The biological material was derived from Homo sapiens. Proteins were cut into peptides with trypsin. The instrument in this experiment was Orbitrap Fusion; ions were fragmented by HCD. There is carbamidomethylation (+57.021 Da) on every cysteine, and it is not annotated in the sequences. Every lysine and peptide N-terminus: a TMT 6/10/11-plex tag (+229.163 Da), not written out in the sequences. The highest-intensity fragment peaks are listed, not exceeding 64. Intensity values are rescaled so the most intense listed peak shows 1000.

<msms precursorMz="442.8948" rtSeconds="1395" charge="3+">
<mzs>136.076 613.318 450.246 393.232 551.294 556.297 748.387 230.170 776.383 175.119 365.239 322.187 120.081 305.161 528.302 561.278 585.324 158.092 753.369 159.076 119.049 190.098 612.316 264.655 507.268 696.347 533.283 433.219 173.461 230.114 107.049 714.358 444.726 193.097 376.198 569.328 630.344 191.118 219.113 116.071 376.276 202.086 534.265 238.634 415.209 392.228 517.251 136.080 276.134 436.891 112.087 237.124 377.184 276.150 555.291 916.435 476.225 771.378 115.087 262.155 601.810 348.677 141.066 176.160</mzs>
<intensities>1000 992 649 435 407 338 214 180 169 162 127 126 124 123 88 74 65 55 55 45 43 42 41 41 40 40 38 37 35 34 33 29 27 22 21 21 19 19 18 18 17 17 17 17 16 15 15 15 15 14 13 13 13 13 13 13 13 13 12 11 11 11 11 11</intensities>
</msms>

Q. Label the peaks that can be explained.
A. 112.087 immonium R-NH3; 120.081 immonium F; 136.076 immonium Y; 141.066 TG-H2O internal; 158.092 y1-NH3; 159.076 TG internal; 175.119 y1; 191.118 AF-CO internal; 219.113 AF internal; 230.114 TGA internal; 230.170 whole tag; 276.134 GAF internal; 276.150 y5^2+; 305.161 y2-NH3; 322.187 y2; 348.677 y6-H2O^2+; 365.239 a1; 376.198 y3-NH3; 377.184 y7-H2O^2+; 393.232 b1; 433.219 y4-NH3; 436.891 p-H2O^3+; 450.246 y4; 528.302 a2; 533.283 y5-H2O; 534.265 y5-NH3; 551.294 y5; 556.297 b2; 585.324 a3; 613.318 b3; 696.347 y6-H2O; 714.358 y6; 748.387 a4; 753.369 y7-H2O; 771.378 y7; 776.383 b4; 916.435 b6-H2O

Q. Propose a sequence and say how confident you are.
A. YYGYTGAFR
Estimated confidence: firm, 99%

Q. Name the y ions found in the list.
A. y1, y2, y4, y5, y6 and y7.

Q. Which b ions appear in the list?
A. b1, b2, b3 and b4.